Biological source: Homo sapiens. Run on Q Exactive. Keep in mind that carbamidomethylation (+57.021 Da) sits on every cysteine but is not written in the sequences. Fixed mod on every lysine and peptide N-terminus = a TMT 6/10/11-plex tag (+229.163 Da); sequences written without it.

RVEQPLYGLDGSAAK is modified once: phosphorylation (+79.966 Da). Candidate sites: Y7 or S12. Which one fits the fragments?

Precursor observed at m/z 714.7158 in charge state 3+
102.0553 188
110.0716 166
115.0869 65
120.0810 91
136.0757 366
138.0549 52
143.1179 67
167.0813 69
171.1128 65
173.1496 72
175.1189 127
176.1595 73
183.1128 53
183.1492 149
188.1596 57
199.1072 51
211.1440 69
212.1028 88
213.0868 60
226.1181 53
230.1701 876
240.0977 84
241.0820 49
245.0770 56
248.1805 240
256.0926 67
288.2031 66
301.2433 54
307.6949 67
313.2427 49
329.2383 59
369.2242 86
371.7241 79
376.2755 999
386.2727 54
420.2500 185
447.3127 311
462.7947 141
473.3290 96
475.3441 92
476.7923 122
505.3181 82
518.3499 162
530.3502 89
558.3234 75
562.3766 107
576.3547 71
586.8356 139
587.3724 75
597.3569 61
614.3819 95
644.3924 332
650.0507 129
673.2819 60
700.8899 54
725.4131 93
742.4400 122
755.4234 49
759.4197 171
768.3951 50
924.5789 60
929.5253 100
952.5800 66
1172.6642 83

Supporting ion data: b7^2 at 558.3234, b8^2 at 586.8356 and b8 at 1172.6642. Fit: S12, not Y7. The location is S12: RVEQPLYGLDGS[Phospho]AAK.

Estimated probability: 0.99
Interpreted peaks: y1 = 376.2755 | whole tag = 230.1701 | imm. Y = 136.0757 | y5-H3PO4 = 644.3924 | y2 = 447.3127 | imm. E = 102.0553 | b5^2 = 420.2500 | y6-H3PO4 = 759.4197 | y3 = 518.3499 | PL-CO internal = 183.1492 | b8^2 = 586.8356 | b4 = 742.4400 | b6^2 = 476.7923 | y8-H3PO4 = 929.5253 | b3 = 614.3819 | b4-NH3 = 725.4131 | b8 = 1172.6642 | b4^2 = 371.7241 | b7^2 = 558.3234 | y4-H3PO4 = 587.3724 | PL internal = 211.1440 | GL-CO internal = 143.1179 | b3^2 = 307.6949 | b6 = 952.5800 | GL internal = 171.1128 | b3-NH3 = 597.3569 | a6 = 924.5789 | b10^2 = 700.8899 | b1 = 386.2727 | QP internal = 226.1181